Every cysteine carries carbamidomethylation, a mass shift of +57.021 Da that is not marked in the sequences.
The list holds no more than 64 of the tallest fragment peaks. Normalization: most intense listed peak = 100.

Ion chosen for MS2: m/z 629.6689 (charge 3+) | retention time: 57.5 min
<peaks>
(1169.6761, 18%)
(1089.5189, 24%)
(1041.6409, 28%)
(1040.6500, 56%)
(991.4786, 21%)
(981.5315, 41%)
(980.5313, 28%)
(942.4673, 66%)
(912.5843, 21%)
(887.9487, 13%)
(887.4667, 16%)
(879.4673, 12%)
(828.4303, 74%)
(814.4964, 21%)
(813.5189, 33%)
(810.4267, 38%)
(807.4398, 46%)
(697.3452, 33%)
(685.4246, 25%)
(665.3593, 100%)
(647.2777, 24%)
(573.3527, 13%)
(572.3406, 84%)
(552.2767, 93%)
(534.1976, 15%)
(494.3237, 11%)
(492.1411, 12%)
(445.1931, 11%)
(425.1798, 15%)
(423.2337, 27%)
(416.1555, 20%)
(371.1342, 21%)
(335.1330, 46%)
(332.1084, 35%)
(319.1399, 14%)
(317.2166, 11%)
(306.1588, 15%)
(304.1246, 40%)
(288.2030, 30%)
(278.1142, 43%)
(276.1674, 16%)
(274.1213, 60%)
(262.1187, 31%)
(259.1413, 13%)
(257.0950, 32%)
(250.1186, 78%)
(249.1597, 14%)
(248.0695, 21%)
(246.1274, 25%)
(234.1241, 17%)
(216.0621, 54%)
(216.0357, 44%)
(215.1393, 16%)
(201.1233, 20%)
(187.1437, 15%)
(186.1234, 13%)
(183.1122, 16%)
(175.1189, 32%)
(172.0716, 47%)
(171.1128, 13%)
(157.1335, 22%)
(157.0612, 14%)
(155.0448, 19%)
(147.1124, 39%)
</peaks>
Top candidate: ICSEDLEGAVKLPASGLK
Probability correct: 99%
Molecular formula: C81H139N21O28S
Monoisotopic mass: 1885.9819 Da
Precursor mass error: +1.6 ppm
Explained intensity: 25%
Cleavages seen: 10 of 17
Neutral mass: 1885.985 Da
Order not shown by the fragments: S3-L6, G8-A9, P13-S15, G16-L17
Ion assignments:
mz,ion
147.1124,y(1)
246.1274,a(2)
274.1213,b(2)
317.2166,y(3)
332.1084,internal SED
445.1931,internal SEDL
492.1411,internal CSED
572.3406,y(6)
685.4246,y(7)
807.4398,y(16)++
813.5189,y(8)
887.4667,y(17)++
912.5843,y(9)
1040.6500,y(11)
1169.6761,y(12)

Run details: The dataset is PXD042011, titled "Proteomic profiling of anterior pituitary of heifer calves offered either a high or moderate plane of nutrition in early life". The sample is from Bos taurus. Digested with trypsin. Fragmentation by HCD; spectra measured on Q Exactive HF.